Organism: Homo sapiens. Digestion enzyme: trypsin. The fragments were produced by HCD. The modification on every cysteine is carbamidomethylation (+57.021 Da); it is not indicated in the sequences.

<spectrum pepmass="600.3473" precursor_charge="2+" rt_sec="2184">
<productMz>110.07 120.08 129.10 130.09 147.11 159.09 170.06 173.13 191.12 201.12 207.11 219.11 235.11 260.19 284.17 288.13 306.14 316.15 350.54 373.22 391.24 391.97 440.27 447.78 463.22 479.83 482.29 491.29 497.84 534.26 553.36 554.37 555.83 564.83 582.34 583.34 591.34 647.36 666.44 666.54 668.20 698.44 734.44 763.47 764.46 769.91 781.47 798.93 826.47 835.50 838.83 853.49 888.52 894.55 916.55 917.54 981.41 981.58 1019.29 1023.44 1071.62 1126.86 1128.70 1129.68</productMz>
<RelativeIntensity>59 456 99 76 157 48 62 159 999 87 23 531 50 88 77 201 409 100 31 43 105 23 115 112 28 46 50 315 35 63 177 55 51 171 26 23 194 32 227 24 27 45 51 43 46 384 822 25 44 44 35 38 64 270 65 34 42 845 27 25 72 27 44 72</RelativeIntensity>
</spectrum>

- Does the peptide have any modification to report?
  No, none.

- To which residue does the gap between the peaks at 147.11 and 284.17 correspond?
  Delta = 137.06; match: histidine (H) (residue mass 137.06).

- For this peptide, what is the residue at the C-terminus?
  Lysine, symbol K.

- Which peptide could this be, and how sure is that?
  AFSIDIIRHK
Match confidence: confident
Other contenders: nothing close

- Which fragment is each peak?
  191.12: a2 | 981.58: y8 | 781.47: y6 | 219.11: b2 | 120.08: imm. F | 306.14: b3 | 491.29: y8++ | 894.55: y7 | 666.44: y5 | 288.13: b3-H2O | 591.34: precursor-H2O++ | 553.36: y4 | 564.83: y9++ | 173.13: int(SI-CO) | 147.11: y1 | 440.27: y3 | 447.78: y7++ | 391.24: y6++ | 316.15: int(SID) | 129.10: y1-H2O | 201.12: int(SI) | 284.17: y2 | 130.09: y1-NH3 | 534.26: b5 | 110.07: imm. H | 555.83: y9-H2O++ | 482.29: y8-H2O++ | 235.11: int(FS) | 207.11: int(FS-CO)

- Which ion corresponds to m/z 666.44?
  Identity of m/z 666.44: y5 - the last 5 residues (IIRHK), charge 1+.

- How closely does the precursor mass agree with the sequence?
  Error -1.8 ppm vs. calculated m/z 600.3484.